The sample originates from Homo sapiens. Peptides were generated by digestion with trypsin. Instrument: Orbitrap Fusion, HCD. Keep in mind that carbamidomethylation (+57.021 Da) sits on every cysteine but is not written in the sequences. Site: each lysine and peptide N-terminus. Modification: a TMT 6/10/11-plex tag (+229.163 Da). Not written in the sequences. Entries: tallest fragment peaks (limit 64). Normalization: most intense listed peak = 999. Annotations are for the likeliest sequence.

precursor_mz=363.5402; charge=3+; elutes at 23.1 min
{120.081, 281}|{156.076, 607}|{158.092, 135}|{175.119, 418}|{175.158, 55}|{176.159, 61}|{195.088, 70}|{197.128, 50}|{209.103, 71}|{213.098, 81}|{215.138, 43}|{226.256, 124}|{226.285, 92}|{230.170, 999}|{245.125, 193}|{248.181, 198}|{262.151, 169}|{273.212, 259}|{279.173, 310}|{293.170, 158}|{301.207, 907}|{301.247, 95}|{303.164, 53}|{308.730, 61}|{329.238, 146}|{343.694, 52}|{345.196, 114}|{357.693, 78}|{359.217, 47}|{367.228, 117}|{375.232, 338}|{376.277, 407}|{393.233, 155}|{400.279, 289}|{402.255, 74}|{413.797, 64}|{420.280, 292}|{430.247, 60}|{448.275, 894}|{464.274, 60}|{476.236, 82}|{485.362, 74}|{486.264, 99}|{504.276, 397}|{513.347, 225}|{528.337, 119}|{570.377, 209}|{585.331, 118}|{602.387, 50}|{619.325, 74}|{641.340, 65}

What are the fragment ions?
imm. F at 120.08; y1-NH3 at 158.09; y1 at 175.12; intact tag at 230.17; y2-NH3 at 245.13; y2 at 262.15; a1 at 273.21; b3²⁺ at 293.17; b1 at 301.21; b4²⁺ at 357.69; y3 at 375.23; a2 at 420.28; b2 at 448.28; y4-H2O at 486.26; y4 at 504.28; b3 at 585.33; y5 at 641.34

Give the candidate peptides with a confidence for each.
AFHELSR - almost certain

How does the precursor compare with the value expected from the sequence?
The m/z should be 363.5399 in theory, so the error is +1.0 ppm.